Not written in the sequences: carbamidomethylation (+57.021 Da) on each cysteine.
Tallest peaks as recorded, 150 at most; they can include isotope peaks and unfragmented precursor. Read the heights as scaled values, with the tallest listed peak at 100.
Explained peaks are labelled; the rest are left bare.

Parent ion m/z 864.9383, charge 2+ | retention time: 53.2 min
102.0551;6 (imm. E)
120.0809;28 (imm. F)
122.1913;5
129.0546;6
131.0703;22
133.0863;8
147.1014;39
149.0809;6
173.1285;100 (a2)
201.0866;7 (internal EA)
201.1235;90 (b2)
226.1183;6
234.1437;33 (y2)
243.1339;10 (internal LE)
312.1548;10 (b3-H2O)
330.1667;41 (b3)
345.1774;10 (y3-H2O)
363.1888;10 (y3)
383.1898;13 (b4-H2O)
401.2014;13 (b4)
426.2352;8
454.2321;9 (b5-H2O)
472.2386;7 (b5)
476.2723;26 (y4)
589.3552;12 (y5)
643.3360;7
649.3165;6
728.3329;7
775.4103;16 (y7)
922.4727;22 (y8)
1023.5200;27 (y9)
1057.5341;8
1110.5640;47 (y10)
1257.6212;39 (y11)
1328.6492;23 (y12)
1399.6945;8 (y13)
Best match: SLEAAFSTFGEILESK
Probability: 99%
Modifications: none | Matched intensity: 83% | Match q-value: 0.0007 | Order not shown by the fragments: S1-L2, G10-E11, S15-K16

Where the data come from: Organism: Oryza sativa. Experimental condition: material: etiolated seedlings; treatment: ethylene; dose: 10 μL/L; time: 8 h ethylene, 2-day-old seedlings; extract: GFP-Trap immunoprecipitation. The enzyme used for digestion was trypsin. Spectrometer: Q Exactive.